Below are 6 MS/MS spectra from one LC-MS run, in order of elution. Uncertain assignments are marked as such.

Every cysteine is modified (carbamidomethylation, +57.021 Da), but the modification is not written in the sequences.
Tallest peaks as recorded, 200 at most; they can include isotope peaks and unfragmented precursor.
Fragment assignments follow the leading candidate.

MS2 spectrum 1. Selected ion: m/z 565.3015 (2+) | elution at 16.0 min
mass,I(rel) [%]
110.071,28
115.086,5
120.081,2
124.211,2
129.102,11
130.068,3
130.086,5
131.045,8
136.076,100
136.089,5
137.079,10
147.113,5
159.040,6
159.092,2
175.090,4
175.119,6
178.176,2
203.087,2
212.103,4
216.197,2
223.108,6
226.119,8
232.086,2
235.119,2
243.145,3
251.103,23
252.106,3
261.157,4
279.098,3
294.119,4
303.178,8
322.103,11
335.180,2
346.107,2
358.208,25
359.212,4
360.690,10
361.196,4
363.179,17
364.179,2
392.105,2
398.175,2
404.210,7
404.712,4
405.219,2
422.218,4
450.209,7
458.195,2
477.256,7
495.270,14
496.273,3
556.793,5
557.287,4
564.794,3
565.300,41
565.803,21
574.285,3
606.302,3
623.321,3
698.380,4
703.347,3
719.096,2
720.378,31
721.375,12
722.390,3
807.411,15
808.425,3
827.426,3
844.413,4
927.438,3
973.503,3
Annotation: -
Suggested sequence: no reliable match

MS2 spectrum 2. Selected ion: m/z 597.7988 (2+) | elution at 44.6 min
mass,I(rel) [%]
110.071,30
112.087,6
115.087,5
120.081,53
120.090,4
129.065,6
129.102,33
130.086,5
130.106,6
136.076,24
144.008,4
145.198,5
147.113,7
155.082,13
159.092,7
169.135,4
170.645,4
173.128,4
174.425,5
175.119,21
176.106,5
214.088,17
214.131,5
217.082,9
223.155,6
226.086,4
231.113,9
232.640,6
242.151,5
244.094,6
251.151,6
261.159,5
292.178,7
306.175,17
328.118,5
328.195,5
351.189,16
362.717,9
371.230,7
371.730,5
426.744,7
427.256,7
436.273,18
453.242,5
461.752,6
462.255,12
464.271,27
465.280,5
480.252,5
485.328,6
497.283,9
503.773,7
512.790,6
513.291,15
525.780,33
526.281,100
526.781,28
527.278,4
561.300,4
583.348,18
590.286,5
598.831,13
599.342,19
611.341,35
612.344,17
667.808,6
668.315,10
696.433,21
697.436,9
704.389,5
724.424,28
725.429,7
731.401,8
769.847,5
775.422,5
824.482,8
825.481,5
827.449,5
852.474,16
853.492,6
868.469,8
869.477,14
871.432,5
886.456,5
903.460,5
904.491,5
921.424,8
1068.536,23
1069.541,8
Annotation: -
Suggested sequence: none found

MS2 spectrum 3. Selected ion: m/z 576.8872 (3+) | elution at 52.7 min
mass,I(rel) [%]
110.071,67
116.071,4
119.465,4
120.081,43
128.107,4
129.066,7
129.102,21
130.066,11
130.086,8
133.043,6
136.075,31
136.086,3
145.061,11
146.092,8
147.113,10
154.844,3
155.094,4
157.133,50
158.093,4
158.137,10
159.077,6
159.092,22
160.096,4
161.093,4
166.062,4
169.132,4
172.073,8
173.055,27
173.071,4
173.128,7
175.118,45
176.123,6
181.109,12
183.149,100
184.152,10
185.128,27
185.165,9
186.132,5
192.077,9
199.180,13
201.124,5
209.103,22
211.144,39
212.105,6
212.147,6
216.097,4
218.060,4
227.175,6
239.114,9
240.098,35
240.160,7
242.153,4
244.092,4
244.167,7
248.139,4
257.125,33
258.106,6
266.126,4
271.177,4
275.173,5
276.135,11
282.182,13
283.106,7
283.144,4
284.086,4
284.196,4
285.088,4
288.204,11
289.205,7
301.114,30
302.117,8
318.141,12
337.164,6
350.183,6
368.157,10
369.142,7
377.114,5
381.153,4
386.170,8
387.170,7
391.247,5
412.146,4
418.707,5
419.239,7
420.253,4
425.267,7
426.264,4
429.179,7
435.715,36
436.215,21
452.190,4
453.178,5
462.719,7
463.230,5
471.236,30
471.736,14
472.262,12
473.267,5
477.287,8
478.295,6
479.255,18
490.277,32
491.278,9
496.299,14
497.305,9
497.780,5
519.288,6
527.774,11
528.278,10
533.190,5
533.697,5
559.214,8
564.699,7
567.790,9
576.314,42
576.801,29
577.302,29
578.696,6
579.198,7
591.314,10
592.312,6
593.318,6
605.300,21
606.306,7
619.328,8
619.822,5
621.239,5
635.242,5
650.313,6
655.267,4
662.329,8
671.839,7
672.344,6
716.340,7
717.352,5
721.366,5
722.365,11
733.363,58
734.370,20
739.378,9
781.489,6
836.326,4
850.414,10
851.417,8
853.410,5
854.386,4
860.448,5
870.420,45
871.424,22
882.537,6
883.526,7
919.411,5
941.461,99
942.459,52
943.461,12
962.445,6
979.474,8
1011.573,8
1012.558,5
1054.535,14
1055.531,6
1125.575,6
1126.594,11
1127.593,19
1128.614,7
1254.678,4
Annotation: -
Suggested sequence: no peptide assigned

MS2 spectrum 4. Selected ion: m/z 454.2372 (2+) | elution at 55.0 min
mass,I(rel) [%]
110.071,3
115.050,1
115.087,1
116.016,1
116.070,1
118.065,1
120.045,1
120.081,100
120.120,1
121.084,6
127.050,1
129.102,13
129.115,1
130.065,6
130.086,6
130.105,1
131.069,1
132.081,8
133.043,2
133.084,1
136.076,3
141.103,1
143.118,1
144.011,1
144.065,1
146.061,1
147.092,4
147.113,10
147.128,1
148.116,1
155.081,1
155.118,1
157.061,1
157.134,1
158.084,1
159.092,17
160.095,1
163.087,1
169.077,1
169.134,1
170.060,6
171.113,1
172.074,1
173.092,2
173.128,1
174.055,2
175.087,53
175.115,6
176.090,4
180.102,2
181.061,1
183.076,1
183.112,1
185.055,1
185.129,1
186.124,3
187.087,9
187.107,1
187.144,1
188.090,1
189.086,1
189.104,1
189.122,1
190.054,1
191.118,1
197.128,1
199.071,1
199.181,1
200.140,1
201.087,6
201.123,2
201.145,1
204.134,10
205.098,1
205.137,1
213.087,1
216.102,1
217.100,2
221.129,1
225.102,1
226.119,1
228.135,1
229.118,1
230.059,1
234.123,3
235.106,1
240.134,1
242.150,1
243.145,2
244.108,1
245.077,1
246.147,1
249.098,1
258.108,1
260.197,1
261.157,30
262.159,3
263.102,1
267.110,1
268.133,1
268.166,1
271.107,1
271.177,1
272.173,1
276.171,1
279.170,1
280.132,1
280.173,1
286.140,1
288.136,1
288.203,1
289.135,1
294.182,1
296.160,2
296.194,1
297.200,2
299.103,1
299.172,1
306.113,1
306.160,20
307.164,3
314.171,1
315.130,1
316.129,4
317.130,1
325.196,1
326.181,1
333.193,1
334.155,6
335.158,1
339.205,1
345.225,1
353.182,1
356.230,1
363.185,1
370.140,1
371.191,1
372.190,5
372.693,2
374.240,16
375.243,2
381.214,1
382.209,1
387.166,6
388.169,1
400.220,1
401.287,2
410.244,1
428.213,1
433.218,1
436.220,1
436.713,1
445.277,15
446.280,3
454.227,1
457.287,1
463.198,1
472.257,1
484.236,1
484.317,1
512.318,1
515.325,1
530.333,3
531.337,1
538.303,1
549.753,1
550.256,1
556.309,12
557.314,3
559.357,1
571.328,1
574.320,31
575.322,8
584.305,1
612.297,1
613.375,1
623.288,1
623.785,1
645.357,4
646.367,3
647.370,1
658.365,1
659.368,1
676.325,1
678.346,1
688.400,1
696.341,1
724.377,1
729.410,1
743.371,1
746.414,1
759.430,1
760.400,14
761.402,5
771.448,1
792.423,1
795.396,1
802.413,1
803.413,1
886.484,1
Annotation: -
Suggested sequence: unassigned

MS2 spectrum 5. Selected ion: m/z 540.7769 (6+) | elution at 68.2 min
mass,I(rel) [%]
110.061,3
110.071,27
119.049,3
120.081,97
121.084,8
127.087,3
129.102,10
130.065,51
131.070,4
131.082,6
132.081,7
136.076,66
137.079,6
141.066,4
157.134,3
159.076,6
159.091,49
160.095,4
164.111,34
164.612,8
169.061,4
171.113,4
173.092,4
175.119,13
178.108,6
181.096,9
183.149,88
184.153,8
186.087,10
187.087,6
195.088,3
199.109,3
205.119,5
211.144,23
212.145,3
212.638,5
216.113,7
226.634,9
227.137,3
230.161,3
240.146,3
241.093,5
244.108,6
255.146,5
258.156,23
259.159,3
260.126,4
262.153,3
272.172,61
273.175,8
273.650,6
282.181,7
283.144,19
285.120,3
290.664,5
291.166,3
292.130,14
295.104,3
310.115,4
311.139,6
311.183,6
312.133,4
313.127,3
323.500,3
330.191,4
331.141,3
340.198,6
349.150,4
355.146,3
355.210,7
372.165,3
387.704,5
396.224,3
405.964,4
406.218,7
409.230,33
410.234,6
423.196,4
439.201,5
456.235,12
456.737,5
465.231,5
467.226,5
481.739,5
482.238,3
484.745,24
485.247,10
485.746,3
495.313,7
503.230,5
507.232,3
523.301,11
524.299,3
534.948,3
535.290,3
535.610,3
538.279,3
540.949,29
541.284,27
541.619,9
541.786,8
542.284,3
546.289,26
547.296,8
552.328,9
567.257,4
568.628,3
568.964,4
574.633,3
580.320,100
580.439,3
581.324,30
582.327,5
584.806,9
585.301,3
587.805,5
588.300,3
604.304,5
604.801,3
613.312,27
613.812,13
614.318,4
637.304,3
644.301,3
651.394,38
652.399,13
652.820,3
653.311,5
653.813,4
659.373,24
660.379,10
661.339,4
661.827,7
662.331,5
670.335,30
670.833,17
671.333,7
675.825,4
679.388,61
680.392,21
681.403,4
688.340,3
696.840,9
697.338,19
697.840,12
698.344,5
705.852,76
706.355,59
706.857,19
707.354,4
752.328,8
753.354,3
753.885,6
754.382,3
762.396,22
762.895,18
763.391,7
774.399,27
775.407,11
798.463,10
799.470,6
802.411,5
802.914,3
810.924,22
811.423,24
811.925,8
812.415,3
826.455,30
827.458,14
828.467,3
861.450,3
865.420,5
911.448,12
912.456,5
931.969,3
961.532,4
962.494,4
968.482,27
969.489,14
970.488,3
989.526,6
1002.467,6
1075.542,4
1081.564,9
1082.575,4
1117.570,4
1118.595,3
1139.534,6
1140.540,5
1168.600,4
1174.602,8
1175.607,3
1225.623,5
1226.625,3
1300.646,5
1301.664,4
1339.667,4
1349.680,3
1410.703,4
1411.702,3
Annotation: -
Suggested sequence: no reliable match

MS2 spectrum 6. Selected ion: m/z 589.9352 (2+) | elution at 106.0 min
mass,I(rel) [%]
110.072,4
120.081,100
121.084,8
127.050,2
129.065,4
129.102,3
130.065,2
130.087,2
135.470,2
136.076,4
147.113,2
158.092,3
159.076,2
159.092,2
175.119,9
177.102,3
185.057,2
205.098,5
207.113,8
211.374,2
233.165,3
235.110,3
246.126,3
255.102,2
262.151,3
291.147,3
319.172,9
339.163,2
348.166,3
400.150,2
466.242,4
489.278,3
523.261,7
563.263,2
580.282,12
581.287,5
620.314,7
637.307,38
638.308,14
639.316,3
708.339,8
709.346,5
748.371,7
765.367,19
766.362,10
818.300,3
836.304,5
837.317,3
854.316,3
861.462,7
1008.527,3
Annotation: -
Suggested sequence: no confident match
Some peaks fit a peptide that may have been co-isolated: FSSCGGGGGSFGAGGGFGSR [z=3] - 175.119 (y1) | 235.110 (b2) | 262.151 (y2) | 319.172 (y3) | 466.242 (y4) | 523.261 (y5) | 580.282 (y6) | 637.307 (y7) | 708.339 (y8) | 765.367 (y9) | 854.316 (b10)

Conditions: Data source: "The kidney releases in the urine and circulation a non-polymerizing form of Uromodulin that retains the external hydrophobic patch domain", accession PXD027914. Sample source (organism): Homo sapiens. Recorded for this sample: material: urine; method: Orbitrap Exploris 480, FAIMS 3 compensation voltages, 180 min gradient. Proteins were cut into peptides with trypsin. Fragmentation = HCD.